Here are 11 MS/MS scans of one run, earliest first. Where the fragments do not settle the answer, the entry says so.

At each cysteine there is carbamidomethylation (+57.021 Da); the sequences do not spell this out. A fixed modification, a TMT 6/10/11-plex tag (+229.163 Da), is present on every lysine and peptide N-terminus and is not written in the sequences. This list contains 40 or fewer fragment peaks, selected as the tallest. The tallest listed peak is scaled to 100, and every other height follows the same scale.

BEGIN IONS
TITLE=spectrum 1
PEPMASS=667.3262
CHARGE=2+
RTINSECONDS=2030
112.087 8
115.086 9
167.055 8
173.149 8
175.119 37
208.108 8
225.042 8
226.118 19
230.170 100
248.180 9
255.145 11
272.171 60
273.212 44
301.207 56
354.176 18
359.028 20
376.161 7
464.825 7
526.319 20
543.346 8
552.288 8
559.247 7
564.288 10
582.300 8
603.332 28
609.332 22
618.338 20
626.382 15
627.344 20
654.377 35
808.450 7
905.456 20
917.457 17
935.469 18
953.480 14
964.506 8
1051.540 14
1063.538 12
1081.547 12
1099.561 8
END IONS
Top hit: APQQPGSS(+79.97)PR, probability 95% / APQQPGS(+79.97)SPR, probability 5%
PTMs: phosphorylation on S8; Source protein: Nuclear receptor corepressor 2 (NCOR2, Q9Y618); Position in protein: 1011-1020; Neutral mass: 1332.638 Da; Peptide ends: one end was not made by the enzyme
What each peak is (first sequence): R-NH3 immonium = 112.087; y1 = 175.119; internal-PQ = 226.118; tag ion = 230.170; y2-NH3 = 255.145; y2 = 272.171; a1 = 273.212; b1 = 301.207; internal-PQQ = 354.176; b3 = 526.319; y6-H3PO4 = 582.300; p-H3PO4++ = 618.338; a4 = 626.382; b4 = 654.377; b6 = 808.450; y9-H3PO4 = 935.469; b8-H3PO4 = 964.506

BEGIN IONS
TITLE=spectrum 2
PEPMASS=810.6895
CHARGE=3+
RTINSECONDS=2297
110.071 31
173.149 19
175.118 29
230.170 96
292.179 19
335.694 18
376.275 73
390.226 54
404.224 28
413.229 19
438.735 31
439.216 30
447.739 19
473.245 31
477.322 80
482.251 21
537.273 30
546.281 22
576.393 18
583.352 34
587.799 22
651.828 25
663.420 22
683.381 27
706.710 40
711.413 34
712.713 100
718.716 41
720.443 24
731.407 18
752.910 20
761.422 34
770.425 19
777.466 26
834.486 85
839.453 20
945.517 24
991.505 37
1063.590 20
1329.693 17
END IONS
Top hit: GRAS(+79.97)SHS(+79.97)S(+79.97)QTQGGGSVTK, probability 55% / GRAS(+79.97)SHSS(+79.97)QT(+79.97)QGGGSVTK, probability 30% / none of these, probability 15%
Source protein: Prelamin-A/C (LMNA, P02545); Position in protein: 400-417; Neutral mass: 2429.047 Da
What each peak is (first sequence): H immonium = 110.071; tag ion = 230.170; b4-H3PO4++ = 292.179; b5-H3PO4++ = 335.694; y1 = 376.275; b6-H3PO4++ = 404.224; y2 = 477.322; y3 = 576.393; b4-H3PO4 = 583.352; y4 = 663.420; y5 = 720.443; y6 = 777.466; y7 = 834.486; y8-NH3 = 945.517; y9 = 1063.590

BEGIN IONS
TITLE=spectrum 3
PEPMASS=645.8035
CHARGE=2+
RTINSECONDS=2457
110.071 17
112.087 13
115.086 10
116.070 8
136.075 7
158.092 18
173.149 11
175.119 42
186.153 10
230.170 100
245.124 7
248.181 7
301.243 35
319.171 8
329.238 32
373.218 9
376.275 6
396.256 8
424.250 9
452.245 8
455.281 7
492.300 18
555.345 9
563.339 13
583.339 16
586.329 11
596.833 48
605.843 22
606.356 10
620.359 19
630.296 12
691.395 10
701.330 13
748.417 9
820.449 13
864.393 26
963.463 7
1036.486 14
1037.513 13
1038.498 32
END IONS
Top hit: VYAGAGGS(+79.97)GSR, probability 95%
PTMs: phosphorylation on S8; Source protein: Keratin, type I cytoskeletal 18 (KRT18, P05783); Position in protein: 35-45; Neutral mass: 1289.592 Da; Peptide ends: one end was not made by the enzyme
What each peak is: R-NH3 immonium = 112.087; Y immonium = 136.075; y1-NH3 = 158.092; y1 = 175.119; tag ion = 230.170; y2-NH3 = 245.124; a1 = 301.243; y3 = 319.171; b1 = 329.238; b2 = 492.300; b3 = 563.339; b4 = 620.359; y8-H3PO4 = 630.296; b5 = 691.395; y9-H3PO4 = 701.330; b6 = 748.417; y10-H3PO4 = 864.393

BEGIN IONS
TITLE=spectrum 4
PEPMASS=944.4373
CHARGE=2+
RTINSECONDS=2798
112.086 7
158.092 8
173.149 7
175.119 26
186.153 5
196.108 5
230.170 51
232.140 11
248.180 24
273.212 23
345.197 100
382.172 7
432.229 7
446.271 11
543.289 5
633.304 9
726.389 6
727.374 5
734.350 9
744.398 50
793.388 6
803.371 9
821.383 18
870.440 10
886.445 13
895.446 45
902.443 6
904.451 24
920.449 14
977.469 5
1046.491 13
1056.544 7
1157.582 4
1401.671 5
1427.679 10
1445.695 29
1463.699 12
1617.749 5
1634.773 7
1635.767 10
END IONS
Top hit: N(+0.98)S(+79.97)SNTSVGSPSNTIGR, probability 70% / NSSNTSVGS(+79.97)PSNTIGR selected as M+1, probability 20%
Source protein: CLIP-associating protein 1 (CLASP1, Q7Z460); Position in protein: 1083-1098; Neutral mass: 1886.860 Da
What each peak is (first sequence): R-NH3 immonium = 112.086; y1-NH3 = 158.092; y1 = 175.119; tag ion = 230.170; y2 = 232.140; b1 = 345.197; y4 = 446.271; y5-NH3 = 543.289; y7-H2O = 726.389; y7-NH3 = 727.374; y7 = 744.398; b6-H3PO4 = 803.371; y9-H2O = 870.440; p-H3PO4++ = 895.446; b7-H3PO4 = 902.443; b9-H3PO4 = 1046.491; y11-H2O = 1056.544; y12-H2O = 1157.582

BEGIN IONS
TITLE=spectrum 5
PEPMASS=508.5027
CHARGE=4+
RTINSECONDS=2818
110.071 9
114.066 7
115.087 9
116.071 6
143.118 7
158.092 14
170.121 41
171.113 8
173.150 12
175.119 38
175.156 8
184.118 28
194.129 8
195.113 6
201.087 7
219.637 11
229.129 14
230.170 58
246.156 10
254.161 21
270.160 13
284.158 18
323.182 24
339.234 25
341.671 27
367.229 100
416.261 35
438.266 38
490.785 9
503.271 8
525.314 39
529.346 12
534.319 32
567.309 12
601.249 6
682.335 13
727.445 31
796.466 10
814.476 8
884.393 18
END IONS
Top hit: HAQ(+0.98)DS(+79.97)DPRSPTLGIAR, probability 90%
PTMs: deamidation on Q3 and phosphorylation on S5; Source protein: Cell division cycle-associated protein 3 (CDCA3, Q99618); Position in protein: 60-75; Neutral mass: 2029.982 Da
What each peak is: H immonium = 110.071; internal-LG-CO = 143.118; y1-NH3 = 158.092; internal-LG = 171.113; y1 = 175.119; b1++ = 184.118; internal-AQ(+0.98) = 201.087; b2++ = 219.637; y2-NH3 = 229.129; tag ion = 230.170; y2 = 246.156; internal-PR = 254.161; b3++ = 284.158; a1 = 339.234; b4++ = 341.671; b1 = 367.229; y4 = 416.261; b2 = 438.266; y10-H2O++ = 525.314; y5 = 529.346; y10++ = 534.319; b3 = 567.309; b4 = 682.335; y7 = 727.445; y8-H2O = 796.466; y8 = 814.476

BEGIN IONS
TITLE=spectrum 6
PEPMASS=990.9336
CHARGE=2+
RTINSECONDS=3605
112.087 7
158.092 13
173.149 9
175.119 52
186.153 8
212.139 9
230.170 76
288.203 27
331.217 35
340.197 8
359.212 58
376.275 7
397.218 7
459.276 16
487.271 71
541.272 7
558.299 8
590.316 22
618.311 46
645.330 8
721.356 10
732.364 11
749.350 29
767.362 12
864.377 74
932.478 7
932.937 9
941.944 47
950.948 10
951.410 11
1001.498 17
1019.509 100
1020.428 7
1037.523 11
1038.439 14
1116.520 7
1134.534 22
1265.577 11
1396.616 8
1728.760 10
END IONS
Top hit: EQMMN(+0.98)S(+79.97)SISSGSGSLR, probability 90%
PTMs: deamidation on N5 and phosphorylation on S6; Source protein: Disks large homolog 1 (DLG1, Q12959); Position in protein: 562-577; Neutral mass: 1979.853 Da
What each peak is: R-NH3 immonium = 112.087; y1-NH3 = 158.092; y1 = 175.119; tag ion = 230.170; y2 = 288.203; a1 = 331.217; b1 = 359.212; a2 = 459.276; b2 = 487.271; y6-H2O = 558.299; a3 = 590.316; b3 = 618.311; y7-H2O = 645.330; a4 = 721.356; y8-H2O = 732.364; b4 = 749.350; b5 = 864.377; y10-H2O = 932.478; p-H3PO4++ = 941.944; y11-H3PO4 = 1019.509; b7-H3PO4 = 1020.428; y12-H3PO4 = 1134.534; y13-H3PO4 = 1265.577; y14-H3PO4 = 1396.616

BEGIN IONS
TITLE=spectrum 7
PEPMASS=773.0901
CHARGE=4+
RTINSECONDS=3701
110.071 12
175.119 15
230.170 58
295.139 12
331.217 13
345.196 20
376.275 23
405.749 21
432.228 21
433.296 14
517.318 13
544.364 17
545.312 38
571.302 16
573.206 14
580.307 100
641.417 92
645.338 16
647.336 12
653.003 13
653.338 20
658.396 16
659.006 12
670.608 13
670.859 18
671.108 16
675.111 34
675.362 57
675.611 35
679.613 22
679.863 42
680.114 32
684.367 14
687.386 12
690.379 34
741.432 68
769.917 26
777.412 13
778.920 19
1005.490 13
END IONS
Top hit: DSLIT(+79.97)PHVS(+79.97)RS(+79.97)ST(+79.97)PRESPCGK, probability 20% / DSLIT(+79.97)PHVSRS(+79.97)S(+79.97)T(+79.97)PRESPCGK, probability 15% / DSLIT(+79.97)PHVS(+79.97)RSS(+79.97)T(+79.97)PRESPCGK, probability 15% / DSLIT(+79.97)PHVS(+79.97)RSST(+79.97)PRES(+79.97)PCGK, probability 15% / none of these, probability 35%
Neutral mass: 3088.331 Da
What each peak is (first sequence): H immonium = 110.071; tag ion = 230.170; b1 = 345.196; y1 = 376.275; b2 = 432.228; y2 = 433.296; a3 = 517.318; b3 = 545.312; y8-H2O++ = 571.302; y8++ = 580.307; b4 = 658.396; y4 = 690.379; b5-H3PO4 = 741.432; y5 = 777.412

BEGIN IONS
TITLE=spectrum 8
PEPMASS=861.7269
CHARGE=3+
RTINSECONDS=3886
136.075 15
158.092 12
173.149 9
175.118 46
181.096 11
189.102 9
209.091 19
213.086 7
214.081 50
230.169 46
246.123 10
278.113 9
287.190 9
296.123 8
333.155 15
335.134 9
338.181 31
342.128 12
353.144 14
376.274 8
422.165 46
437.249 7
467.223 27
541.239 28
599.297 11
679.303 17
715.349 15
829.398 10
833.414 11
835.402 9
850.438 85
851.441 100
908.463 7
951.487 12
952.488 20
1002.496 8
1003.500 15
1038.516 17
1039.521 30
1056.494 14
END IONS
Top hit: GQS(+79.97)DENKDDYTIPDEYR, probability 85% / none of these, probability 15%
PTMs: phosphorylation on S3; Source protein: Matrin-3 (MATR3, P43243); Position in protein: 764-780; Neutral mass: 2582.159 Da; Peptide ends: one end was not made by the enzyme
What each peak is: Y immonium = 136.075; y1-NH3 = 158.092; y1 = 175.118; tag ion = 230.169; b1 = 287.190; y2 = 338.181; internal-PDE = 342.128; y3 = 467.223; b4-H3PO4 = 599.297; y5 = 679.303; b9-H3PO4++ = 715.349; y8 = 1056.494

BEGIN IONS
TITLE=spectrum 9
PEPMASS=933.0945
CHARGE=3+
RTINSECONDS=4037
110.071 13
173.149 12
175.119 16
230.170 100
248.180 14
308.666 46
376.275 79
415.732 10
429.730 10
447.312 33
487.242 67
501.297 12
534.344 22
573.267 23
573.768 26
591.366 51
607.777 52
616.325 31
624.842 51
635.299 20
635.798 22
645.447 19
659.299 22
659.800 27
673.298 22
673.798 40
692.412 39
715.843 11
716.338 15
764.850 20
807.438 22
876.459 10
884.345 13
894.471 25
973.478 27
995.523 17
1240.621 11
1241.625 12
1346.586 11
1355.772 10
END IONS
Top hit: RDDIEDGDS(+79.97)MISSATSDTGSAK selected as M+1, probability 99%
PTMs: phosphorylation on S9; Source protein: Protein polybromo-1 (PBRM1, Q86U86); Position in protein: 490-511; Neutral mass: 2796.262 Da (M+1 peak)
What each peak is: tag ion = 230.170; b3++ = 308.666; y1 = 376.275; b5++ = 429.730; y2 = 447.312; b6++ = 487.242; b2 = 501.297; y3 = 534.344; b8++ = 573.267; b8++ isotope = 573.768; y4 = 591.366; b9-H3PO4++ = 607.777; b3 = 616.325; b10-H3PO4++ = 673.298; b10-H3PO4++ isotope = 673.798; y5 = 692.412; y6 = 807.438; y7-H2O = 876.459; y7 = 894.471; b6 = 973.478; y8 = 995.523; y11 = 1240.621; y11 isotope = 1241.625

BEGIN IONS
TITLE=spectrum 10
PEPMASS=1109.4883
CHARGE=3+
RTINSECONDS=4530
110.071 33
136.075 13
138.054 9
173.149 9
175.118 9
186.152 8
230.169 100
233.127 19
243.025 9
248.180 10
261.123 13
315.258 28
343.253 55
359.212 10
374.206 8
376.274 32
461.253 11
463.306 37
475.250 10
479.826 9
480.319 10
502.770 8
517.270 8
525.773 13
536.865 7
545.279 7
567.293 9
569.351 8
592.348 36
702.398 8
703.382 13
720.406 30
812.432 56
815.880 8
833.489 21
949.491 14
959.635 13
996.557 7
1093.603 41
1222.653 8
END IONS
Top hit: LPQ(+0.98)QDHT(+79.97)T(+79.97)TTDSEMEEPYLQESK, probability 85% / LPQQ(+0.98)DHT(+79.97)T(+79.97)TTDSEMEEPYLQESK, probability 5%
PTMs: deamidation on Q3, phosphorylation on T7 and phosphorylation on T8; Source protein: Polyhomeotic-like protein 2 (PHC2, Q8IXK0); Position in protein: 610-632; Neutral mass: 3325.443 Da
What each peak is (first sequence): H immonium = 110.071; Y immonium = 136.075; tag ion = 230.169; internal-PY-CO = 233.127; internal-PY = 261.123; a1 = 315.258; b1 = 343.253; internal-PYL = 374.206; y1 = 376.274; y2 = 463.306; b6++ = 475.250; b3 = 569.351; y3 = 592.348; y4-H2O = 702.398; y4-NH3 = 703.382; y4 = 720.406; b5 = 812.432; y5 = 833.489; b6 = 949.491; y6 = 996.557; y7 = 1093.603; y8 = 1222.653

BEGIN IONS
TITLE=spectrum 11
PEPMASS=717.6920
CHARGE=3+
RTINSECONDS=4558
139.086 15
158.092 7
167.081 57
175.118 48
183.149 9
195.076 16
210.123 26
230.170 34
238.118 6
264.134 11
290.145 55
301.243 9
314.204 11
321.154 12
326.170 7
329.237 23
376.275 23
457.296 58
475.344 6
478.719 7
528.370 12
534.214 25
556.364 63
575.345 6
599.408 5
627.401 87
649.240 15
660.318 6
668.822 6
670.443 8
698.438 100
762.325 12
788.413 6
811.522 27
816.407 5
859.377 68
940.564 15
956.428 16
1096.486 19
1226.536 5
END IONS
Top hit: LVNAAGS(+79.97)GRLQNGQNGER selected as M+1, probability 65% / LVNAAGS(+79.97)GRLQNGQN(+0.98)GER, probability 10% / LVNAAGS(+79.97)GRLQN(+0.98)GQNGER, probability 10% / none of these, probability 15%
Source protein: Secretogranin-2 (SCG2, P13521); Position in protein: 317-334; Neutral mass: 2150.054 Da (M+1 peak)
What each peak is (first sequence): y1-NH3 = 158.092; y1 = 175.118; tag ion = 230.170; y4++ = 238.118; a3 = 528.370; b3 = 556.364; a4 = 599.408; b4 = 627.401; a5 = 670.443; b5 = 698.438

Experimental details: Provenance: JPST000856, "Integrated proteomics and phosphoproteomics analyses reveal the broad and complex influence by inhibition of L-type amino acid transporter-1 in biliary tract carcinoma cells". This one is from Homo sapiens. Sample details: strain: HuCCT1; material: biliary tract cancer cells; extract: IMAC phosphopeptide enrichment. The peptides result from digestion with trypsin. These spectra were measured on Q Exactive.